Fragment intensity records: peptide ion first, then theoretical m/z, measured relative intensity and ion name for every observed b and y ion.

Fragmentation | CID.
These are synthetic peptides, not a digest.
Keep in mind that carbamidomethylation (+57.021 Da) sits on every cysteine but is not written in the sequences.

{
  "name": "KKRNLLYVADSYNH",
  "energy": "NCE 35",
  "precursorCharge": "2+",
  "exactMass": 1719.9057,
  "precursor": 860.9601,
  "mzs": [257.197, 270.120, 413.298, 433.183, 458.790, 508.324, 520.215, 527.341, 541.251, 601.356, 635.242, 640.425, 644.872, 706.279, 726.404, 732.865, 753.509, 783.425, 796.913, 805.348, 916.573, 968.411, 1015.641, 1081.495, 1086.678, 1194.579, 1201.705, 1288.737, 1308.622, 1451.801, 1464.723, 1565.844, 1592.818],
  "intensities": [6, 56, 39, 30, 5, 14, 481, 18, 4, 74, 97, 50, 32, 236, 109, 68, 248, 790, 397, 187, 266, 191, 377, 53, 238, 15, 1000, 46, 35, 150, 30, 277, 3],
  "ion": ["b2", "y2", "b3", "y3", "b7++", "b8++", "y4", "b4", "y9++", "b10++", "y5", "b5", "b11++", "y6", "b12++", "y12++", "b6", "b13++", "y13++", "y7", "b7", "y8", "b8", "y9", "b9", "y10", "b10", "b11", "y11", "b12", "y12", "b13", "y13"]
}

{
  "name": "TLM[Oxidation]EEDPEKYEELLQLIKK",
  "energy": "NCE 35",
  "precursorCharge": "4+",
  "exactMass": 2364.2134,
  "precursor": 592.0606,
  "mzs": [215.139, 248.178, 251.192, 275.208, 285.872, 315.221, 328.887, 362.174, 371.763, 371.901, 388.292, 428.305, 468.954, 491.217, 492.826, 501.376, 511.968, 544.319, 557.348, 582.661, 620.260, 625.675, 626.774, 629.434, 638.879, 668.689, 691.295, 702.927, 717.701, 735.287, 740.377, 742.519, 755.816, 767.448, 812.358, 815.974, 832.339, 855.603, 868.900, 873.488, 932.930, 938.009, 961.382, 984.645, 989.472, 1002.530, 1089.477, 1113.688, 1132.590, 1252.540, 1276.751, 1510.625, 1623.709],
  "intensities": [22, 1, 1, 2, 1, 1, 1, 4, 4, 4, 4, 7, 5, 4, 4, 6, 3, 218, 4, 38, 13, 14, 3, 12, 8, 92, 9, 7, 1000, 24, 14, 7, 41, 7, 8, 33, 1, 2, 2, 13, 2, 11, 2, 2, 2, 4, 1, 1, 1, 1, 1, 1, 1],
  "ion": ["b2", "y6+++", "y4++", "y2", "y7+++", "y5++", "y8+++", "b3", "y6++", "y9+++", "y3", "y7++", "y11+++", "b4", "y8++", "y4", "y12+++", "y13+++", "y9++", "y14+++", "b5", "y15+++", "b10++", "y5", "y10++", "y16+++", "b11++", "y11++", "y17+++", "b6", "b18+++", "y6", "b12++", "y12++", "b13++", "y13++", "b7", "y7", "b14++", "y14++", "b15++", "y15++", "b8", "y8", "b16++", "y16++", "b9", "y9", "y18++", "b10", "y10", "b12", "b13"]
}

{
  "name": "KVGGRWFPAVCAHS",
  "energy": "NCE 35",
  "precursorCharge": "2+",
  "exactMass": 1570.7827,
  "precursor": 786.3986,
  "mzs": [228.171, 243.109, 285.192, 314.146, 342.214, 371.171, 416.235, 474.177, 498.315, 500.280, 549.814, 573.245, 615.795, 629.829, 644.282, 644.306, 665.348, 672.817, 684.394, 722.351, 733.877, 741.335, 831.462, 888.403, 928.515, 999.552, 1074.483, 1098.621, 1230.584, 1258.651, 1287.605, 1329.688, 1344.627, 1443.695],
  "intensities": [1, 37, 1, 20, 1, 2, 4, 94, 26, 10, 5, 38, 26, 15, 23, 23, 94, 103, 52, 114, 1000, 261, 254, 25, 15, 54, 25, 225, 6, 13, 6, 197, 22, 7],
  "ion": ["b2", "y2", "b3", "y3", "b4", "y7++", "b7++", "y4", "b5", "b9++", "b10++", "y5", "y10++", "b11++", "y6", "y11++", "b12++", "y12++", "b6", "y13++", "b13++", "y7", "b7", "y8", "b8", "b9", "y9", "b10", "y10", "b11", "y11", "b12", "y12", "y13"]
}

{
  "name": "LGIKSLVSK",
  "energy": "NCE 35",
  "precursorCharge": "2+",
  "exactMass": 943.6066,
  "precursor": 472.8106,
  "mzs": [147.113, 171.113, 234.145, 250.166, 284.197, 306.708, 331.216, 333.213, 356.242, 387.758, 399.758, 412.292, 416.269, 446.297, 499.324, 533.329, 612.408, 661.424, 711.476, 774.508, 798.508, 831.530],
  "intensities": [108, 59, 449, 1, 71, 3, 52, 112, 2, 459, 19, 57, 1000, 80, 59, 811, 112, 797, 703, 173, 328, 196],
  "ion": ["y1", "b2", "y2", "b5++", "b3", "b6++", "y6++", "y3", "b7++", "y7++", "b8++", "b4", "y8++", "y4", "b5", "y5", "b6", "y6", "b7", "y7", "b8", "y8"]
}

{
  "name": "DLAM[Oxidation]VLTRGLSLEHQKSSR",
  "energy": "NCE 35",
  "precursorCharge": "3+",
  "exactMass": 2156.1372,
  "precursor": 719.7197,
  "mzs": [229.118, 239.143, 262.151, 300.155, 303.172, 349.183, 371.701, 436.223, 447.191, 477.278, 487.260, 492.765, 536.281, 546.259, 587.318, 605.337, 621.333, 643.860, 659.343, 708.382, 742.395, 749.908, 760.391, 776.911, 806.450, 840.941, 855.984, 871.438, 904.988, 916.492, 929.502, 948.504, 965.020, 973.514, 984.522, 992.020, 1021.562, 1071.554, 1086.598, 1173.630, 1184.638, 1241.660, 1286.714, 1397.761, 1415.756, 1498.808, 1552.815],
  "intensities": [58, 16, 26, 73, 14, 93, 236, 57, 62, 191, 50, 132, 88, 67, 113, 335, 88, 510, 1000, 163, 358, 279, 60, 96, 408, 263, 665, 213, 89, 72, 261, 74, 290, 71, 310, 159, 17, 371, 55, 57, 9, 22, 44, 3, 83, 2, 3],
  "ion": ["b2", "y4++", "y2", "b3", "y5++", "y3", "y6++", "y7++", "b4", "y4", "b9++", "y8++", "y9++", "b5", "b11++", "y5", "y11++", "b12++", "b6", "b13++", "y6", "y13++", "b7", "b14++", "y14++", "b15++", "y15++", "y7", "b16++", "b8", "y16++", "b17++", "y17++", "b9", "y8", "b18++", "y18++", "y9", "b10", "b11", "y10", "y11", "b12", "y12", "b13", "y13", "b14"]
}

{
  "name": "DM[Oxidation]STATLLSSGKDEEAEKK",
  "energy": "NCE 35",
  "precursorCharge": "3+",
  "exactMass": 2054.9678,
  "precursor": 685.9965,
  "mzs": [238.147, 263.070, 275.208, 302.669, 350.102, 367.190, 404.250, 424.703, 451.149, 475.287, 488.751, 517.262, 522.186, 560.778, 604.294, 604.330, 604.795, 623.234, 660.836, 662.308, 717.378, 726.830, 733.373, 736.318, 767.902, 791.351, 803.420, 848.400, 849.402, 853.944, 891.391, 897.460, 936.434, 955.438, 970.978, 976.495, 1023.466, 1033.516, 1120.548, 1207.580, 1208.583, 1320.664, 1323.610, 1433.748, 1652.732, 1781.775],
  "intensities": [1, 58, 13, 1, 11, 2, 2, 3, 3, 10, 1, 6, 4, 12, 30, 30, 22, 10, 44, 29, 32, 7, 13, 2, 64, 3, 202, 11, 9, 247, 16, 1000, 3, 9, 1, 11, 1, 2, 1, 5, 1, 2, 1, 1, 1, 1],
  "ion": ["y4++", "b2", "y2", "y5++", "b3", "y6++", "y3", "y7++", "b4", "y4", "y8++", "y9++", "b5", "y10++", "y11++", "y5", "b12++", "b6", "y12++", "b13++", "y13++", "b14++", "y6", "b7", "y14++", "b15++", "y15++", "y7", "b8", "y16++", "b17++", "y17++", "b9", "b18++", "y18++", "y8", "b10", "y9", "y10", "y11", "b12", "y12", "b13", "y13", "b16", "b17"]
}

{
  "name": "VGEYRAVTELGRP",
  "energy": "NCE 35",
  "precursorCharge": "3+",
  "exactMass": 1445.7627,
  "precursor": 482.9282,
  "mzs": [157.097, 221.642, 272.172, 286.140, 286.164, 303.156, 329.193, 336.687, 338.674, 386.222, 388.208, 438.732, 442.277, 449.203, 499.791, 503.254, 559.796, 571.320, 581.322, 588.306, 605.304, 645.844, 666.357, 672.367, 674.354, 676.341, 771.436, 775.410, 842.473, 876.457, 1005.500],
  "intensities": [40, 23, 13, 43, 43, 3, 562, 176, 39, 14, 250, 131, 372, 16, 48, 266, 340, 189, 207, 24, 25, 304, 212, 398, 1000, 93, 3, 145, 6, 39, 54],
  "ion": ["b2", "y4++", "y2", "b3", "y5++", "b5++", "y3", "y6++", "b6++", "y7++", "b7++", "b8++", "y4", "b4", "y9++", "b9++", "b10++", "y5", "y10++", "b11++", "b5", "y11++", "b12++", "y6", "y12++", "b6", "y7", "b7", "y8", "b8", "b9"]
}

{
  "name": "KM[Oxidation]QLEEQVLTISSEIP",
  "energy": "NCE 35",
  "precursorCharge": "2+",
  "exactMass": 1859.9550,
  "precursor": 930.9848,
  "mzs": [276.138, 358.197, 404.196, 445.229, 517.280, 532.261, 558.292, 608.816, 645.345, 646.323, 665.358, 708.874, 746.393, 752.390, 775.365, 816.911, 859.477, 873.453, 903.424, 958.546, 1002.492, 1086.604, 1115.577, 1215.647, 1216.624, 1329.708, 1344.689, 1416.740, 1457.773, 1503.772, 1585.832, 1632.815, 1732.867, 1745.899],
  "intensities": [2, 4, 3, 3, 10, 17, 3, 9, 10, 28, 30, 56, 12, 29, 26, 448, 136, 1000, 47, 2, 80, 6, 101, 4, 54, 149, 2, 20, 1, 4, 1, 33, 1, 3],
  "ion": ["b2", "y3", "b3", "y4", "b4", "y5", "b9++", "b10++", "y6", "b5", "b11++", "b12++", "y7", "b13++", "b6", "b14++", "y8", "b15++", "b7", "y9", "b8", "y10", "b9", "y11", "b10", "b11", "y12", "b12", "y13", "b13", "y14", "b14", "y15", "b15"]
}

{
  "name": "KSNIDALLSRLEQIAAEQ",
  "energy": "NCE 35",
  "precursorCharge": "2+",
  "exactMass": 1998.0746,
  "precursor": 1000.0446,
  "mzs": [330.177, 347.156, 418.193, 443.261, 529.285, 531.277, 549.817, 558.288, 606.359, 629.325, 629.344, 659.336, 670.880, 721.404, 734.910, 742.409, 778.918, 788.378, 791.452, 826.970, 835.460, 855.493, 862.489, 901.463, 927.010, 935.997, 942.525, 1057.564, 1098.627, 1144.596, 1211.711, 1257.680, 1340.753, 1370.764, 1441.801, 1468.812, 1556.828, 1581.896, 1652.933, 1669.912, 1723.970, 1783.955, 1853.013, 1870.987],
  "intensities": [3, 9, 33, 12, 2, 24, 3, 92, 8, 24, 24, 23, 27, 7, 85, 59, 7, 15, 170, 472, 15, 71, 542, 11, 1000, 35, 30, 44, 55, 123, 75, 91, 174, 43, 178, 100, 42, 142, 37, 12, 34, 10, 13, 12],
  "ion": ["b3", "y3", "y4", "b4", "y9++", "y5", "b10++", "b5", "b11++", "b6", "y11++", "y6", "b12++", "y13++", "b13++", "b7", "y14++", "y7", "b14++", "b15++", "y15++", "b8", "b16++", "y8", "b17++", "y17++", "b9", "y9", "b10", "y10", "b11", "y11", "b12", "y12", "y13", "b13", "y14", "b14", "b15", "y15", "b16", "y16", "b17", "y17"]
}

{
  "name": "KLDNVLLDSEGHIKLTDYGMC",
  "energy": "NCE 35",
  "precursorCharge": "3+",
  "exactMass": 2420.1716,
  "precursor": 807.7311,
  "mzs": [242.186, 310.089, 342.208, 357.213, 367.110, 456.263, 471.256, 494.217, 530.174, 564.301, 570.325, 592.812, 619.289, 645.201, 647.800, 661.341, 683.409, 712.321, 717.883, 746.248, 755.837, 781.930, 796.493, 813.350, 838.473, 859.332, 869.892, 888.996, 911.520, 926.434, 946.510, 975.969, 987.427, 998.552, 1028.042, 1032.990, 1056.552, 1090.504, 1100.511, 1122.073, 1127.594, 1147.046, 1184.616, 1237.570, 1294.592, 1321.675, 1423.634, 1434.759, 1510.667, 1562.854, 1625.693, 1675.938],
  "intensities": [12, 51, 13, 44, 41, 20, 26, 19, 62, 32, 55, 37, 107, 161, 109, 177, 132, 90, 423, 100, 229, 172, 92, 32, 68, 41, 54, 106, 173, 98, 235, 58, 116, 42, 232, 90, 255, 112, 65, 1000, 62, 94, 54, 870, 16, 30, 6, 52, 3, 5, 6, 4],
  "ion": ["b2", "y2", "b6++", "b3", "y3", "b8++", "b4", "y8++", "y4", "b10++", "b5", "b11++", "y10++", "y5", "y11++", "b12++", "b6", "y12++", "b13++", "y6", "y13++", "b14++", "b7", "y14++", "b15++", "y7", "y15++", "b16++", "b8", "y16++", "b17++", "y17++", "y8", "b9", "b18++", "y18++", "b19++", "y19++", "y9", "b20++", "b10", "y20++", "b11", "y10", "y11", "b12", "y12", "b13", "y13", "b14", "y14", "b15"]
}

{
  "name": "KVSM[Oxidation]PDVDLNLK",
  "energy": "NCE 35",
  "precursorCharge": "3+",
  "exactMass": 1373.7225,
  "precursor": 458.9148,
  "mzs": [147.113, 158.105, 228.171, 231.623, 244.166, 260.197, 280.149, 301.679, 315.203, 337.663, 351.213, 374.240, 387.197, 444.710, 462.238, 487.324, 501.252, 530.771, 558.274, 559.291, 574.287, 602.351, 614.816, 623.821, 674.318, 701.419, 773.386, 816.446, 888.413, 913.499, 1001.497, 1115.540],
  "intensities": [20, 1, 79, 18, 40, 39, 8, 70, 73, 765, 146, 135, 661, 218, 147, 462, 42, 32, 28, 11, 43, 1000, 25, 28, 284, 704, 36, 41, 15, 23, 1, 2],
  "ion": ["y1", "b3++", "b2", "b4++", "y4++", "y2", "b5++", "y5++", "b3", "b6++", "y6++", "y3", "b7++", "b8++", "b4", "y4", "b9++", "y9++", "b10++", "b5", "y10++", "y5", "b11++", "y11++", "b6", "y6", "b7", "y7", "b8", "y8", "b9", "b10"]
}

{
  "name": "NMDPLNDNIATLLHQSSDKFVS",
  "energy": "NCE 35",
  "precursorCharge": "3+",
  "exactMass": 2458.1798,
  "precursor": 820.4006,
  "mzs": [246.091, 298.158, 352.187, 361.118, 385.190, 449.219, 458.170, 480.282, 517.749, 571.254, 574.291, 595.309, 630.833, 681.357, 682.341, 685.297, 716.875, 769.373, 773.417, 781.885, 800.324, 830.439, 845.914, 887.952, 889.431, 897.431, 914.367, 932.947, 944.974, 990.460, 1001.516, 1027.451, 1034.490, 1050.042, 1107.556, 1128.042, 1147.574, 1173.076, 1199.536, 1260.658, 1312.620, 1361.706, 1425.704, 1432.743, 1545.827, 1562.763, 1659.870, 1774.897, 1864.886],
  "intensities": [70, 1, 2, 101, 1, 1, 5, 10, 9, 12, 5, 3, 7, 13, 9, 11, 23, 12, 11, 3, 2, 28, 3, 96, 18, 10, 3, 5, 145, 11, 76, 6, 16, 1000, 951, 22, 7, 8, 1, 3, 1, 3, 2, 4, 1, 1, 4, 1, 1],
  "ion": ["b2", "y5++", "y3", "b3", "y7++", "y8++", "b4", "y4", "y9++", "b5", "y10++", "y5", "y11++", "y12++", "y6", "b6", "y13++", "y7", "y14++", "b14++", "b7", "y15++", "b15++", "y16++", "b16++", "y8", "b8", "b17++", "y17++", "b18++", "y18++", "b9", "y9", "y19++", "y20++", "b20++", "y10", "y21++", "b11", "y11", "b12", "y12", "b13", "y13", "y14", "b14", "y15", "y16", "b17"]
}

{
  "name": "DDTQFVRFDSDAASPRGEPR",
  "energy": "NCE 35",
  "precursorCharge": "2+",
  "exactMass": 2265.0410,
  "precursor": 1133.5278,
  "mzs": [401.214, 458.236, 460.167, 607.236, 614.337, 629.295, 702.829, 706.304, 711.390, 778.337, 798.422, 830.414, 862.405, 869.459, 933.424, 940.496, 967.977, 997.946, 1009.474, 1018.501, 1046.472, 1055.523, 1076.014, 1124.501, 1142.555, 1211.533, 1257.582, 1326.560, 1397.597, 1404.650, 1468.634, 1555.666, 1652.719, 1808.820, 1865.841, 1934.947, 1994.884],
  "intensities": [3, 43, 1, 5, 7, 1, 4, 6, 22, 1, 14, 5, 19, 14, 8, 613, 38, 169, 608, 819, 165, 542, 1000, 271, 185, 46, 12, 350, 6, 12, 13, 11, 4, 8, 7, 2, 43],
  "ion": ["y3", "y4", "b4", "b5", "y5", "y12++", "y13++", "b6", "y6", "b14++", "y7", "y15++", "b7", "y8", "b17++", "y9", "y17++", "b18++", "b8", "y18++", "b19++", "y10", "y19++", "b9", "y11", "b10", "y12", "b11", "b12", "y13", "b13", "b14", "b15", "b16", "b17", "y17", "b18"]
}

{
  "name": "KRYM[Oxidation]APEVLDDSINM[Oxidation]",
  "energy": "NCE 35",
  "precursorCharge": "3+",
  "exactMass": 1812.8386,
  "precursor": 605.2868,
  "mzs": [166.053, 280.096, 285.203, 298.155, 333.673, 382.200, 393.180, 446.721, 448.267, 480.212, 496.255, 552.797, 595.239, 595.302, 610.311, 666.339, 667.824, 710.266, 711.340, 763.392, 767.882, 823.350, 824.904, 843.379, 892.435, 922.419, 991.503, 1104.587, 1148.514, 1219.551, 1219.614],
  "intensities": [1, 136, 2, 3, 6, 4, 13, 24, 4, 8, 84, 108, 6, 6, 12, 14, 61, 28, 152, 5, 1000, 20, 730, 39, 2, 5, 2, 1, 1, 1, 1],
  "ion": ["y1", "y2", "b2", "b4++", "b5++", "b6++", "y3", "b7++", "b3", "y4", "b8++", "b9++", "y5", "b4", "b10++", "b5", "b11++", "y6", "b12++", "b6", "b13++", "y7", "b14++", "y14++", "b7", "y8", "b8", "b9", "y10", "y11", "b10"]
}